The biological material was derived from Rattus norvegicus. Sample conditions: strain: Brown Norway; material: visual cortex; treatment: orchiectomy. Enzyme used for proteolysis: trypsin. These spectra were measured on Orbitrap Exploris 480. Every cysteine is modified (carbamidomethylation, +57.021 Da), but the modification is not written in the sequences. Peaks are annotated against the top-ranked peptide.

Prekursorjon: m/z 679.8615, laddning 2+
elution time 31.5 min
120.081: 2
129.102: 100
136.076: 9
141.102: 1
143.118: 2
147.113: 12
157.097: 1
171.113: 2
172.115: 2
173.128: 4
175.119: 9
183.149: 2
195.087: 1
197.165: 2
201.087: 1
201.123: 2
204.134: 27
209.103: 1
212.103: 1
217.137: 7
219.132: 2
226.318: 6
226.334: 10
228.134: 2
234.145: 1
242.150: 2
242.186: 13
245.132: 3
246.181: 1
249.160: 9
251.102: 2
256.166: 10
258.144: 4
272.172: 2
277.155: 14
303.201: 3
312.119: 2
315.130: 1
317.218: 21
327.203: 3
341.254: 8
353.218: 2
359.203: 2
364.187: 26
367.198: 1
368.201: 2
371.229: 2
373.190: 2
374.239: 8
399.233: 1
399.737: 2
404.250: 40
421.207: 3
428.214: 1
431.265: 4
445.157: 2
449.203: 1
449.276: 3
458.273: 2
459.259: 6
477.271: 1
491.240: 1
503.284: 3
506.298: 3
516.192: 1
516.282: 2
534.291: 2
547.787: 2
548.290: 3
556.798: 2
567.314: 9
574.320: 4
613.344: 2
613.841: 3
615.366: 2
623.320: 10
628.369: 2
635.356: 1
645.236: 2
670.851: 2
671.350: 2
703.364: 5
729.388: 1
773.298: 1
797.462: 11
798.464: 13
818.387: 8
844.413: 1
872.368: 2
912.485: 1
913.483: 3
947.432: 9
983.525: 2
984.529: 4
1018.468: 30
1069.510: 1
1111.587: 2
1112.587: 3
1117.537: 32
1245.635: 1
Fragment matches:
y1 +K	147.113
y2 +V	246.181
y3 +G	303.201
y4 +A	374.239
y5 +E	503.284
y6 +A	574.320
y7 +E	703.364
y8 +D	818.387
y9 +E	947.432
y10 +A	1018.468
y11 +V	1117.537
y12 +K	1245.635
y12++	623.320
b2 +IK	242.186
b3 +V	341.254
y1-H2O	129.102
parent-H2O++	670.851
parent-NH3++	671.350
internal AGV	228.134
internal AEDE	445.157
Likeliest peptide: IKVAEDEAEAGVK
Estimated confidence: confident, 99%
Formula: C58H99N15O22; Theoretical neutral mass: 1357.7089 Da; Mass error: -0.3 ppm; Cleavages seen: 12 of 12; Protein: Amino acid transporter heavy chain SLC3A2 (Slc3a2, Q794F9)